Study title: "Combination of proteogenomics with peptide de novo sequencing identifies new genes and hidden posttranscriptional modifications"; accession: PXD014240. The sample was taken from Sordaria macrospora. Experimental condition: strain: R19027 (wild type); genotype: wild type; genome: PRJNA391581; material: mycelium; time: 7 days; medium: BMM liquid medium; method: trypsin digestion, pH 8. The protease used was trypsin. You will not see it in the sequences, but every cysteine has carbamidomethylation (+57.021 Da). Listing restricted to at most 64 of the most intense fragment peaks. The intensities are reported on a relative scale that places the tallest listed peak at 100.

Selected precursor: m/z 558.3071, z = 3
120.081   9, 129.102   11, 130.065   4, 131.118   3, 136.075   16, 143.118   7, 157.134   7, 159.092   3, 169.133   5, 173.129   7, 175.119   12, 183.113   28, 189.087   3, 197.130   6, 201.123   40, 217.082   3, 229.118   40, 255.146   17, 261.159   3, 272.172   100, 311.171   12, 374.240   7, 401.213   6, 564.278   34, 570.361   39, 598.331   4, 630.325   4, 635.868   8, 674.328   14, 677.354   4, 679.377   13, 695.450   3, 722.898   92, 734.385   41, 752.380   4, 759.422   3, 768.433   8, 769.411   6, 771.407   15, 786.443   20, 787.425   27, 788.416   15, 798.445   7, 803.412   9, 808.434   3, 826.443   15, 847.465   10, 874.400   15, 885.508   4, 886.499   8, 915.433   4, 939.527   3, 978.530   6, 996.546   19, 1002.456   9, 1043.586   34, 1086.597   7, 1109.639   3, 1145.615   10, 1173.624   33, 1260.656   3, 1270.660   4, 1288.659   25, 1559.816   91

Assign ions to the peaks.
175.119 -> y1, 272.172 -> y2, 401.213 -> y3, 564.278 -> y4, 677.354 -> y5, 734.385 -> y6, 847.465 -> y7, 1043.586 -> y9, 635.868 -> y11(2+), 679.377 -> y12(2+), 722.898 -> y13(2+), 1559.816 -> y14, 229.118 -> b2, 630.325 -> b6, 826.443 -> b8, 939.527 -> b9, 996.546 -> b10, 1109.639 -> b11, 255.146 -> y2-NH3, 771.407 -> y14-H2O(2+), 808.434 -> b8-H2O, 978.530 -> b10-H2O, 201.123 -> a2, 798.445 -> a8, 169.133 -> int PV-CO, 197.130 -> int PV, 136.075 -> Y immonium

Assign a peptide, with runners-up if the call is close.
LDSSARPVLGLYEPR
Est. probability: 0.99
Apparently also in the isolation window: SKGGWTGLVSEPVNIK, charge 3, m/z 557.97; its peaks: 374.240 -> y3, 570.361 -> y5, 674.328 -> b7, 885.508 -> y8